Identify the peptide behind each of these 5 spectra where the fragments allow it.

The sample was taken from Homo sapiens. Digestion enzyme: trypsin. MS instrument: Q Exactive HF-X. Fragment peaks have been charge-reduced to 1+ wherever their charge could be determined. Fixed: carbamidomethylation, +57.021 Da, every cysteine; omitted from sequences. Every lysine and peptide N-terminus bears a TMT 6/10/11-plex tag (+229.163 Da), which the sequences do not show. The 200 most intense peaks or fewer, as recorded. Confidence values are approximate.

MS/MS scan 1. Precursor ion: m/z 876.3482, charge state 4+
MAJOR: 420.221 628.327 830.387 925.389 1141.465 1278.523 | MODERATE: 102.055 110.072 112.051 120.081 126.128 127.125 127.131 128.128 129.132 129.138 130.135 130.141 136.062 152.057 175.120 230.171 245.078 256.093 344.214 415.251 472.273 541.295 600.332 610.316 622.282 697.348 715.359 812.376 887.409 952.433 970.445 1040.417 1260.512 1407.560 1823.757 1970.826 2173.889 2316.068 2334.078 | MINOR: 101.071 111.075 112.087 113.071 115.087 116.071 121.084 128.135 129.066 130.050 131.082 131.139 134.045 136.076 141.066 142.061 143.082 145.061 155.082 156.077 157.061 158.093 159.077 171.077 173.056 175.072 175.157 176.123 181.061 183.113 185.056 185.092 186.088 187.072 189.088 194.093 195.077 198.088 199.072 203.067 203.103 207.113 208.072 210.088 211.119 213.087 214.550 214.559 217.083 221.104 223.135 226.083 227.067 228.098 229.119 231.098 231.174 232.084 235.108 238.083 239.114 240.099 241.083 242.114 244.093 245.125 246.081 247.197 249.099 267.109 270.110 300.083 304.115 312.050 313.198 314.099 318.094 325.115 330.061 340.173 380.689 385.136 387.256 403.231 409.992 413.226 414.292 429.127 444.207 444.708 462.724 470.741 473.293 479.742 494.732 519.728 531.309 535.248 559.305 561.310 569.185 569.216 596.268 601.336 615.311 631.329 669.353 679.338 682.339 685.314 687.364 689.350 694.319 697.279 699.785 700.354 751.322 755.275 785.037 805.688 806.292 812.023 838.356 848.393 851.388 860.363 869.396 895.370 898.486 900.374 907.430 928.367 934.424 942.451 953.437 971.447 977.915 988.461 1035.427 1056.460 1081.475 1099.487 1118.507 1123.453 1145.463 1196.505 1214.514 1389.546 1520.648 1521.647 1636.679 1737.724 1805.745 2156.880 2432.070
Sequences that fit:
1. NAGSS[+79.9663]SDGTEDSDFSTDLEHTDSSESDGTSR: 65%
2. NAGSSS[+79.9663]DGTEDSDFSTDLEHTDSSESDGTSR: 20%
3. NAGS[+79.9663]SSDGTEDSDFSTDLEHTDSSESDGTSR: 10%
Peak labels for the leading candidate: internal-AG-CO (101.071); imm. E (102.055); imm. H (110.072); imm. H 13C (111.075); imm. R-NH3 (112.087); imm. F (120.081); imm. F 13C (121.084); reporter ion (126.128); reporter ion (127.125); reporter ion (127.131); reporter ion (128.128); reporter ion (128.135); internal-AG (129.066); reporter ion (129.132); reporter ion (129.138); reporter ion (130.135); reporter ion (130.141); internal-GT-CO (131.082); reporter ion (131.139); internal-GT-H2O (141.066); internal-GS (145.061); internal-SS-H2O (157.061); y1-NH3 (158.093); internal-GT (159.077); internal-ST-H2O (171.077); internal-DG (173.056); internal-SS (175.072); y1 (175.120); y1 13C (176.123); internal-SD-H2O (185.056); internal-ST (189.088); internal-TD-H2O (199.072); internal-SD (203.067); internal-TE-CO (203.103); internal-FS-CO (207.113); internal-HT-CO (211.119); internal-TE-H2O (213.087); internal-TD (217.083); internal-HT-H2O (221.104); internal-ED-H2O (227.067); internal-DL (229.119); tag ion (230.171); internal-TE (231.098); tag ion 13C (231.174); internal-FS (235.108); internal-HT (239.114); internal-ED (245.078); y2-NH3 (245.125); internal-ED 13C (246.081); internal-EH-H2O (249.099); internal-EH (267.109); internal-DSD-H2O (300.083); internal-STD (304.115); internal-DSD (318.094); b1 (344.214); a2 (387.256); b2 (415.251); y4 (420.221); b3 (472.273); a4 (531.309); y5 (535.248); b4-H2O (541.295); b4 (559.305); y6 (622.282); b5-H3PO4 (628.327); b6-H3PO4 (715.359); y7 (751.322); b7-H3PO4 (830.387); y8 (838.356); b8-H3PO4 (887.409); a7 (900.374); y9 (925.389); b7 (928.367); b9-H3PO4 (988.461); y10 (1040.417); y11-H2O (1123.453); y11 (1141.465); y12-H2O (1260.512); y12 (1278.523); y13-H2O (1389.546); y13 (1407.560); y14 (1520.648); y14 13C (1521.647); y17-H2O (1805.745); y17 (1823.757); y18 (1970.826)

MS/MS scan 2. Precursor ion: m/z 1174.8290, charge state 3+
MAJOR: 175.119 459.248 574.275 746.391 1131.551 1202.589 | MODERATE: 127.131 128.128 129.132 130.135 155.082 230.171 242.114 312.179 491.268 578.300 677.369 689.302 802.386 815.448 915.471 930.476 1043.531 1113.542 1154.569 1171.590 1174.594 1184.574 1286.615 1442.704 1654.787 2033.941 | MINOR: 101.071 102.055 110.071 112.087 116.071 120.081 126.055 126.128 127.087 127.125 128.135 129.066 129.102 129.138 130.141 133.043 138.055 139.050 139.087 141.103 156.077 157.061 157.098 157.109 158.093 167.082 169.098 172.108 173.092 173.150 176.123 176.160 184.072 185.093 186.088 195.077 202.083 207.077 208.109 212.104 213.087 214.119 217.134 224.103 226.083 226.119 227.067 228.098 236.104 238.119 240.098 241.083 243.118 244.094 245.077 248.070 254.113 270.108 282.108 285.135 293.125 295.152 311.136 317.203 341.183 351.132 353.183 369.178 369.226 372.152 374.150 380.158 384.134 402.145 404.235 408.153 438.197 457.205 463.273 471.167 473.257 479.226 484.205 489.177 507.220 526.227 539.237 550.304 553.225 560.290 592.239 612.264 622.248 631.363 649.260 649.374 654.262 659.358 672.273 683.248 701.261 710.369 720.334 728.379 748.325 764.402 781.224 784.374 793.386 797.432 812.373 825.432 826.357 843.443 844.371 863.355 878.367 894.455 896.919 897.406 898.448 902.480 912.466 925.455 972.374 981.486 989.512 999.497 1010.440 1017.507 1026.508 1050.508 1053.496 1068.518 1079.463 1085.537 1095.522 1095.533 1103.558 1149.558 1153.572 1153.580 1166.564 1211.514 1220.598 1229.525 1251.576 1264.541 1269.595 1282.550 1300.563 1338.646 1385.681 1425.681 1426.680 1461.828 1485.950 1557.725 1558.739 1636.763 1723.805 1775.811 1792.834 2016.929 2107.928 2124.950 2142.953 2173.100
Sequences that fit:
1. SSSSVS[+79.9663]PSSNAPGSCS[+79.9663]PDGVDQQLLDDFHR: 75%
2. SSSSVSPS[+79.9663]SNAPGSCS[+79.9663]PDGVDQQLLDDFHR: 10%
3. SSSSVS[+79.9663]PSSNAPGS[+79.9663]CSPDGVDQQLLDDFHR: 5%
Peak labels for the leading candidate: imm. Q (101.071); imm. H (110.071); imm. R-NH3 (112.087); imm. F (120.081); reporter ion (126.128); internal-PG-CO (127.087); reporter ion (127.125); reporter ion (127.131); reporter ion (128.128); reporter ion (128.135); internal-GV-CO (129.102); reporter ion (129.132); reporter ion (129.138); reporter ion (130.135); reporter ion (130.141); imm. C(cam) (133.043); internal-AP-CO (141.103); internal-PG (155.082); internal-GV (157.098); y1-H2O (157.109); y1-NH3 (158.093); internal-PS-H2O (167.082); internal-AP (169.098); y1 (175.119); y1 13C (176.123); internal-SN-H2O (184.072); internal-PS (185.093); internal-NA (186.088); internal-SN (202.083); internal-PD (213.087); internal-PGS-H2O (224.103); internal-APG (226.119); tag ion (230.171); internal-PGS (242.114); internal-PGS 13C (243.118); internal-DQ (244.094); internal-SC (248.070); internal-PDG (270.108); internal-FH (285.135); y2-NH3 (295.152); y2 (312.179); b1 (317.203); internal-PDGV (369.178); internal-DQQ (372.152); internal-PGSC (402.145); b2 (404.235); internal-PSSNA (457.205); y3 (459.248); a3 (463.273); b3-H2O (473.257); internal-PDGVD (484.205); b3 (491.268); a4 (550.304); b4-H2O (560.290); y4 (574.275); b4 (578.300); internal-PDGVDQ (612.264); a5 (649.374); b5-H2O (659.358); y5-NH3 (672.273); b5 (677.369); y5 (689.302); b6-H3PO4 (746.391); y6-H2O (784.374); y6 (802.386); b6-H2O (826.357); b7-H3PO4 (843.443); b6 (844.371); y7-NH3 (898.448); y7 (915.471); b8-H3PO4 (930.476); b8-H2O (1010.440); b9-H3PO4 (1017.507); y8-NH3 (1026.508); y8 (1043.531); b10-H3PO4 (1131.551); y9-H2O (1153.572); y9-NH3 (1154.569); y9 (1171.590); b11-H3PO4 (1202.589); b10-H2O (1211.514); b10 (1229.525); y10-NH3 (1269.595); b11-H2O (1282.550); y10 (1286.615); b11 (1300.563); y11 (1385.681); y12-NH3 (1425.681); y12-NH3 13C (1426.680); y12 (1442.704); y13 (1557.725); y13 13C (1558.739); y14-H2O (1636.763); y14 (1654.787); y15-H3PO4 (1723.805); y19-H3PO4 (2124.950)

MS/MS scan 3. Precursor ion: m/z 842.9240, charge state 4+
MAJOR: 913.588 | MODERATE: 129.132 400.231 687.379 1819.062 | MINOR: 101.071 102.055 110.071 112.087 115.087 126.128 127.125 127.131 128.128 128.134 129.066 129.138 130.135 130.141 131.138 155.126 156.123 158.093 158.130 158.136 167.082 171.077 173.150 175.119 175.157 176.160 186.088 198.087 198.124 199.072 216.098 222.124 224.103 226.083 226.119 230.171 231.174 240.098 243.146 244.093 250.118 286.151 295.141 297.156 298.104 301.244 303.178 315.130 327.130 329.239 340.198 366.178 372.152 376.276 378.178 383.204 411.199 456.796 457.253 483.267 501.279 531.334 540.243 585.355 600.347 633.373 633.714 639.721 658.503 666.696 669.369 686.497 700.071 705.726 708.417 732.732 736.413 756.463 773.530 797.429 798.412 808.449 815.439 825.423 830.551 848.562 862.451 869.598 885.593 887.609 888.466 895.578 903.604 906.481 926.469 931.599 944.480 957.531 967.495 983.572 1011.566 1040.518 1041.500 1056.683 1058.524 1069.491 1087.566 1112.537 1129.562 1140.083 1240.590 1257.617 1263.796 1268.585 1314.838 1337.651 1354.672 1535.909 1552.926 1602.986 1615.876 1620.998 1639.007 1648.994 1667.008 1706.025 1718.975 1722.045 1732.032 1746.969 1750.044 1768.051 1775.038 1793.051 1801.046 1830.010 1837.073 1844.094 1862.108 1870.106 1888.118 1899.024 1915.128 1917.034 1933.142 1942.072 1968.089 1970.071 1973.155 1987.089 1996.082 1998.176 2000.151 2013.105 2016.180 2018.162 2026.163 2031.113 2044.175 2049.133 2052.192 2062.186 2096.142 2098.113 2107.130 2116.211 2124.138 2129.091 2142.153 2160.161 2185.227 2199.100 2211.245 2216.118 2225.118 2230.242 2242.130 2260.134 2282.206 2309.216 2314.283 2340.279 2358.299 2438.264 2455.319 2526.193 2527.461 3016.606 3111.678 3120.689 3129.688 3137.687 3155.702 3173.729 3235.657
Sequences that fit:
1. VKSGT[+79.9663]PPRQGSITS[+79.9663]PQANEQSVTPQR: 80%
2. VKSGTPPRQGS[+79.9663]ITS[+79.9663]PQANEQSVTPQR: 10%
3. VKSGT[+79.9663]PPRQGSIT[+79.9663]SPQANEQSVTPQR: 5%
Peak labels for the leading candidate: imm. Q (101.071); imm. E (102.055); imm. R-NH3 (112.087); reporter ion (126.128); reporter ion (127.125); reporter ion (127.131); reporter ion (128.128); reporter ion (128.134); reporter ion (129.132); reporter ion (129.138); reporter ion (130.135); reporter ion (130.141); reporter ion (131.138); y1-NH3 (158.093); y1 (175.119); internal-QG (186.088); internal-QS-H2O (198.087); internal-PQ-CO (198.124); internal-QS (216.098); internal-NE-H2O (226.083); internal-PQ (226.119); tag ion (230.171); tag ion 13C (231.174); internal-NE (244.093); y2-NH3 (286.151); internal-PQA (297.156); a1 (301.244); y2 (303.178); internal-ANE (315.130); b1 (329.239); internal-NEQ (372.152); y3-NH3 (383.204); y3 (400.231); internal-PQAN (411.199); y4-H2O (483.267); y4 (501.279); internal-PQANE (540.243); y5 (600.347); a2 (658.503); y6-H2O (669.369); b2 (686.497); y6 (687.379); b9-H2O++ (736.413); b3 (773.530); y7-H2O (797.429); y7-NH3 (798.412); y7 (815.439); b4 (830.551); b5-H3PO4 (913.588); y8-H2O (926.469); y8 (944.480); a5 (983.572); b5 (1011.566); y9-H2O (1040.518); y9-NH3 (1041.500); y9 (1058.524); y10-NH3 (1112.537); y10 (1129.562); y11-NH3 (1240.590); y11 (1257.617); b8-H3PO4 (1263.796); y12-NH3 (1337.651); y12 (1354.672); b11-H3PO4 (1535.909); b11-H2O (1615.876); b12-H3PO4 (1648.994); a12 (1718.975); b12 (1746.969); b13-H3PO4 (1750.044); b13-H2O (1830.010); b14-H3PO4 (1917.034); b16-H3PO4 (2142.153); y21-H3PO4 (2260.134)

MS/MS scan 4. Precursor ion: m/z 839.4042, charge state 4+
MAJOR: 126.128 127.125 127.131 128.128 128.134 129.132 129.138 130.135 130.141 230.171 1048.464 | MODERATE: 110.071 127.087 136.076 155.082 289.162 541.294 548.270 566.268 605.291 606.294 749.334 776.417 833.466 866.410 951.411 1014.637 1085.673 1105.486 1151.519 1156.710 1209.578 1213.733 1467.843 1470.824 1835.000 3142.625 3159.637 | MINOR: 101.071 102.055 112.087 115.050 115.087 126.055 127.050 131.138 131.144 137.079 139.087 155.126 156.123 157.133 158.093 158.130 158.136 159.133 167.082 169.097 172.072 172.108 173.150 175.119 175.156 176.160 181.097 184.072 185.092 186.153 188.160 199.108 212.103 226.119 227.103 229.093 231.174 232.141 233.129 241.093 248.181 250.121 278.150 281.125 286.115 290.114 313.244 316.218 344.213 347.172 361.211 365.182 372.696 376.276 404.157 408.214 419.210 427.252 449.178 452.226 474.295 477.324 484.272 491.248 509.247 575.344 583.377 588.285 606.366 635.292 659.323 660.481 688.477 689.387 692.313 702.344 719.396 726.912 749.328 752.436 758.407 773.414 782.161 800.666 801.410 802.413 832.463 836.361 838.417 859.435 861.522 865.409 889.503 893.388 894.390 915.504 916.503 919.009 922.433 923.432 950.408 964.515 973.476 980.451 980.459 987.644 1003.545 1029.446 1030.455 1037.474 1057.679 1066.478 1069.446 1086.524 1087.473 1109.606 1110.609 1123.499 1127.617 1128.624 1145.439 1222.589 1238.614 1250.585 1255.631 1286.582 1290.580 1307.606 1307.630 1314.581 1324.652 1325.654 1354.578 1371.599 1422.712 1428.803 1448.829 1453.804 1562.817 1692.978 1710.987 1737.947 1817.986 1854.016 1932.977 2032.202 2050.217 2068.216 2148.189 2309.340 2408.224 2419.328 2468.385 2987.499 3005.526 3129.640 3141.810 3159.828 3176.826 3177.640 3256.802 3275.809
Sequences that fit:
1. MITNSLNHDS[+79.9663]PPST[+79.9663]PPRRPDTSTSK: 70%
2. MITNSLNHDS[+79.9663]PPS[+79.9663]TPPRRPDTSTSK: 20%
Peak labels for the leading candidate: imm. H (110.071); imm. R-NH3 (112.087); reporter ion (126.128); reporter ion (127.125); reporter ion (127.131); reporter ion (128.128); reporter ion (128.134); reporter ion (129.132); reporter ion (129.138); reporter ion (130.135); reporter ion (130.141); reporter ion (131.138); reporter ion (131.144); tag ion (230.171); tag ion 13C (231.174); b1 (361.211); y1 (376.276); b2 (474.295); b3 (575.344); b4 (689.387); y11-H2O++ (726.912); y5 (752.436); b5-H2O (758.407); b5 (776.417); b6 (889.503); y7 (964.515); b7 (1003.545); b9-NH3 (1238.614); b9 (1255.631); b10-H3PO4 (1324.652); b10-H3PO4 13C (1325.654); y11-NH3 (1453.804); y11 (1470.824); y14-H3PO4 (1737.947); y15-H3PO4 (1835.000); y15 (1932.977)

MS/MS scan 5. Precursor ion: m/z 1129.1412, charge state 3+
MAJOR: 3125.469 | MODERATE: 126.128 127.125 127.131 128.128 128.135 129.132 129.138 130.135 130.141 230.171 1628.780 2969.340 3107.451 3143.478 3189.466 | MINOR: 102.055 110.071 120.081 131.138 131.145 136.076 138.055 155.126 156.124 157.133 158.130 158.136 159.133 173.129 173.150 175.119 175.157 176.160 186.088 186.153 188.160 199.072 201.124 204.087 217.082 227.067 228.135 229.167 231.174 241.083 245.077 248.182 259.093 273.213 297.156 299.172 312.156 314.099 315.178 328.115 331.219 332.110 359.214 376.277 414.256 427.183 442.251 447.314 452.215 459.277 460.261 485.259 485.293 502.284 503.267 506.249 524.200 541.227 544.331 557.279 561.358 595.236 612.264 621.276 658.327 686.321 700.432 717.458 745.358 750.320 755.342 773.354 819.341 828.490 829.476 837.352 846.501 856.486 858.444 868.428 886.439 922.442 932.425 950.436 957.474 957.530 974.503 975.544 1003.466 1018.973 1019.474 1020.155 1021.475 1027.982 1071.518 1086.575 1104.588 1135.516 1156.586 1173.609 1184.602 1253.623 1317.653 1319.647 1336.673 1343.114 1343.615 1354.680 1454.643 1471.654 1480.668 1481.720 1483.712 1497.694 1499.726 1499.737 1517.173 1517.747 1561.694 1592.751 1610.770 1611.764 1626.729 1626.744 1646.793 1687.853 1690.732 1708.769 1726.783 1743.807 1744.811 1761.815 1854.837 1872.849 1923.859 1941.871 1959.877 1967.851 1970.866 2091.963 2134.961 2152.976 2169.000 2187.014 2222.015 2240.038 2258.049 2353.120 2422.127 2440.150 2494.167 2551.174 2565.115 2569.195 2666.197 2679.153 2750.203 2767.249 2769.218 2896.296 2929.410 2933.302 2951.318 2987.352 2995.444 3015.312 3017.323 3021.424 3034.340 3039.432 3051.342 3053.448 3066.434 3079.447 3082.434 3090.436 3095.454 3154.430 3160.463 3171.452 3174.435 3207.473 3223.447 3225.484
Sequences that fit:
1. EM[+15.9949]DESLANLS[+79.9663]EDEYYS[+79.9663]EEERNAK: 99%
Peak labels: imm. E (102.055); reporter ion (126.128); reporter ion (127.125); reporter ion (127.131); reporter ion (128.128); reporter ion (128.135); reporter ion (129.132); reporter ion (129.138); reporter ion (130.135); reporter ion (130.141); reporter ion (131.138); reporter ion (131.145); imm. Y (136.076); tag ion (230.171); tag ion 13C (231.174); internal-LAN (299.172); internal-DES-H2O (314.099); a1 (331.219); internal-DES (332.110); b1 (359.214); y1 (376.277); b2-CH4SO (442.251); y2 (447.314); b2 (506.249); y3-NH3 (544.331); b3-CH4SO (557.279); y3 (561.358); b3 (621.276); b4-CH4SO (686.321); y4-NH3 (700.432); y4 (717.458); b4 (750.320); b5-CH4SO (773.354); b5-H2O (819.341); y5-H2O (828.490); y5-NH3 (829.476); b5 (837.352); y5 (846.501); b6-CH4SO (886.439); a6 (922.442); b6-H2O (932.425); b6 (950.436); b7-CH4SO (957.474); y6-H2O (957.530); y6 (975.544); b7-H2O (1003.466); b7 (1021.475); b8-CH4SO (1071.518); y7-H2O (1086.575); y7 (1104.588); b8 (1135.516); y8-H3PO4 (1173.609); b9-CH4SO (1184.602); y9-H3PO4 (1336.673); y10-H3PO4 (1499.737); b12-H3PO4 (1561.694); y11-H3PO4 (1628.780); b13-H3PO4 (1690.732); y12-H3PO4 (1743.807); y12-H3PO4 13C (1744.811); y13-H3PO4 (1872.849)